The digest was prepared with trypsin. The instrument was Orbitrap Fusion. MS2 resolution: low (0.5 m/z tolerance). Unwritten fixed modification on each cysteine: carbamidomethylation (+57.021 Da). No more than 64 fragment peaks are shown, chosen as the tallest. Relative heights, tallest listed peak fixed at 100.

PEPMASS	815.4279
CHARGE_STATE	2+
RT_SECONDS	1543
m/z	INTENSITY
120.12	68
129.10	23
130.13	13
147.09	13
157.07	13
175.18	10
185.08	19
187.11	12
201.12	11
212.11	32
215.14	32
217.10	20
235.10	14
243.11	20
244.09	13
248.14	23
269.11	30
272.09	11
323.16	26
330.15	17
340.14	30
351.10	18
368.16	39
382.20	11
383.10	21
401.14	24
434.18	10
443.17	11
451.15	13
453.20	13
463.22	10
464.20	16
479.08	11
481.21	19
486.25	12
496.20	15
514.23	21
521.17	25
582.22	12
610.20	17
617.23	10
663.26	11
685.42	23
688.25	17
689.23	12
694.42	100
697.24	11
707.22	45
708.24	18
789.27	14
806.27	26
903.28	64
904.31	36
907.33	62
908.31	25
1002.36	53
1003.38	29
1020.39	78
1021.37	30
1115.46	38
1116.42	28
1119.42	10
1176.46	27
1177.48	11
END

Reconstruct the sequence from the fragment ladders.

Precursor neutral mass is 1628.841 Da (m/z 815.4279, charge state 2+).

With water plus a proton (19.018) as the starting point, the y ladder from the C-terminus reads:
y1 147.09: +128.07 = K/Q
y2 248.14: +101.05 = T
y ion 434.18: +186.04 = a gap, perhaps W, or A + D, or E + G, or S + V
y ion 521.17: +86.99 = S
y ion 707.22: +186.05 = W
y ion 907.33: +200.11 = a gap, perhaps A + E, or L/I + S, or T + V
y ion 1020.39: +113.06 = L/I
y ion 1119.42: +99.03 = V
y ion 1176.46: +57.04 = G
From: last y ion; to: whole peptide (MH+); difference: 453.39 = unidentified residues

The b-ion series, read from the N-terminus, with a start of 1.007 (one proton):
b2 243.11: +242.10 = a gap, perhaps E + L/I, or K/Q + N
b3 340.14: +97.03 = P
b ion 610.20: +270.06 = a gap, perhaps N + R

Across the two ladders, b 340.14 to the complement of y 1176.46: 114.26 = N

Sequence with mass gaps: [gap 242.10]PNGVL[gap 200.11]WS[gap 186.04]T(K/Q). Mass does not tell L from I, so L stands for either.

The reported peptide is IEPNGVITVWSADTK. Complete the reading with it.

242.10 Da is IE, whose residues add up to 242.127.
200.11 Da is TV, whose residues add up to 200.116.
186.04 Da is AD, whose residues add up to 186.064.
Total: 1628.841 Da calculated, 1628.841 Da from the precursor.

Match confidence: 0.99
Peak identities:
| m/z | ion |
|---|---|
| 694.42 | y13++ |
| 1020.39 | y9 |
| 907.33 | y8 |
| 707.22 | y6 |
| 215.14 | a2 |
| 1021.37 | y9 isotope |
| 340.14 | b3 |
| 1176.46 | y11 |
| 908.31 | y8 isotope |
| 521.17 | y5 |
| 248.14 | y2 |
| 129.10 | y1-H2O |
| 243.11 | b2 |
| 708.24 | y6 isotope |
| 610.20 | b6 |
| 789.27 | y7-NH3 |
| 147.09 | y1 |
| 582.22 | a6 |
| 1177.48 | y11 isotope |
| 434.18 | y4 |
| 1119.42 | y10 |